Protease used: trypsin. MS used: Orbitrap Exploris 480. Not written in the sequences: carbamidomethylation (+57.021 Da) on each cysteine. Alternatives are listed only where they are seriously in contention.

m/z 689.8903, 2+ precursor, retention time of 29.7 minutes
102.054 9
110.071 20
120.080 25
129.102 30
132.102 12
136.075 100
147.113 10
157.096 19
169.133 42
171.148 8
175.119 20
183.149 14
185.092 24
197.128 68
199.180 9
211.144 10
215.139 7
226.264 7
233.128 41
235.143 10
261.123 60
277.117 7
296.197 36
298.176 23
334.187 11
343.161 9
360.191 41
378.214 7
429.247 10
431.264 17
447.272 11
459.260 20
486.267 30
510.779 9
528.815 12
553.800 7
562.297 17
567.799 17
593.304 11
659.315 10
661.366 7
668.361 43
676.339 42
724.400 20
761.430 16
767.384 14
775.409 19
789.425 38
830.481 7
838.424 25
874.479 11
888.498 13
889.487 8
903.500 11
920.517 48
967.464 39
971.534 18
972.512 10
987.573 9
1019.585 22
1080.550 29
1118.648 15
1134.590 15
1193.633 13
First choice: YPVVPVHLDNII
ID confidence: 99%
Next best: nothing close
Molecular formula: C66H103N15O17
Monoisotopic mass: 1377.7656 Da
Error: +0.3 ppm
Backbone bonds with an ion: 7 of 11
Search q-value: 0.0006
Fragment matches:
132.102 y1
724.400 y6
920.517 y8
1019.585 y9
1118.648 y10
261.123 b2
360.191 b3
459.260 b4
510.779 b9++
1134.590 b10
567.799 b10++
233.128 a2
431.264 a4
296.197 int. PVV
334.187 int. PVH
343.161 int. LDN
447.272 int. PVHL
562.297 int. PVHLD
676.339 int. PVHLDN
110.071 imm H
136.075 imm Y